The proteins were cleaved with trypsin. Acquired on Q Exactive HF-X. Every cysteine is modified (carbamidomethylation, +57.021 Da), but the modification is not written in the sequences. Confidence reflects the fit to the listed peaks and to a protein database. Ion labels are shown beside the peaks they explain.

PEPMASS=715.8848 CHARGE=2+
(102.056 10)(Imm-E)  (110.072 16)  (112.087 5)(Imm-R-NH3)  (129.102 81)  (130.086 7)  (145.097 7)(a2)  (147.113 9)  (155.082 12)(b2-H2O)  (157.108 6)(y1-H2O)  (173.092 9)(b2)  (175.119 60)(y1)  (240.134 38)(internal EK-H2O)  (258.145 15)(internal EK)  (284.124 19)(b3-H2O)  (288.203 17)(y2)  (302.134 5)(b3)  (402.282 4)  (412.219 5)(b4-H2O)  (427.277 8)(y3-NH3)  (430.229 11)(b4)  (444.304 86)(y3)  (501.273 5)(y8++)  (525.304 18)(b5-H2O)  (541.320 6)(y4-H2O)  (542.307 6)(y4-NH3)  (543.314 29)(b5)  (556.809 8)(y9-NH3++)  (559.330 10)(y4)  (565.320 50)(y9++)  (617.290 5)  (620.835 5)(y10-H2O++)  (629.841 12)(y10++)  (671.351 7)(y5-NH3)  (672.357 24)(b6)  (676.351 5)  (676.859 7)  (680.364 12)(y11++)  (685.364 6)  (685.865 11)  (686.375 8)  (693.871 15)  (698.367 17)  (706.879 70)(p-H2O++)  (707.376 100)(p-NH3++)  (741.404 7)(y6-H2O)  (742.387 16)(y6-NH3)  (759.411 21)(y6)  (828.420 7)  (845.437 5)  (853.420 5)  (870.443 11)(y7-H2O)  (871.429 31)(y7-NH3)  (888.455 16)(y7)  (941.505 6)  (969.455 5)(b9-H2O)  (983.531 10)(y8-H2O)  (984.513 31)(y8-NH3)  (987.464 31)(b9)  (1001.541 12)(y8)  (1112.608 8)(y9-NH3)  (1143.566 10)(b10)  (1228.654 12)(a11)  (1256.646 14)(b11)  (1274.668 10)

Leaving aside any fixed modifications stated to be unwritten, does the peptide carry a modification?
No modifications to list.

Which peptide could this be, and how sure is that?
ATEKLEAEDRLR, near certain

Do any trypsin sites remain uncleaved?
Total missed: 2 (after K4 and R10).

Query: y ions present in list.
y1, y2, y3, y4, y6, y7, y8, y9, y10 and y11.

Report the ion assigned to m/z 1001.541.
The peak at m/z 1001.541 is y8: the last 8 residues (LEAEDRLR), charge 1+.

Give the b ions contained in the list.
b2, b3, b4, b5, b6, b9, b10 and b11.